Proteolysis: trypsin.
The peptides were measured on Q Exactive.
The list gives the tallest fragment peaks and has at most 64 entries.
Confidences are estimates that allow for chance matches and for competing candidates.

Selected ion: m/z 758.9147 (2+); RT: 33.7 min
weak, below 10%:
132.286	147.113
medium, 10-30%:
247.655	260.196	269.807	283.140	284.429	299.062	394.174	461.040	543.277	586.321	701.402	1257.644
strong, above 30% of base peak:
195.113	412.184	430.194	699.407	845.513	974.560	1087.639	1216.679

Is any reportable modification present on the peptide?
No modification to report.

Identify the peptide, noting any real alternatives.
DGKELEGTGKLEIK
Confidence: very strong

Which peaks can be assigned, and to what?
147.113: y1+ | 260.196: y2+ | 845.513: y8+ | 974.560: y9+ | 1087.639: y10+ | 1216.679: y11+ | 701.402: y13++ | 430.194: b4+ | 543.277: b5+ | 1257.644: b12+ | 283.140: b3-H2O+ | 412.184: b4-H2O+

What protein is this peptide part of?
Titin (Ttn, A2ASS6), residues 23287 to 23300.

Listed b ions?
b4, b5 and b12.

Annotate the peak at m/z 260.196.
The signal at m/z 260.196 is annotated y2+: the last 2 residues (IK), charge 1+.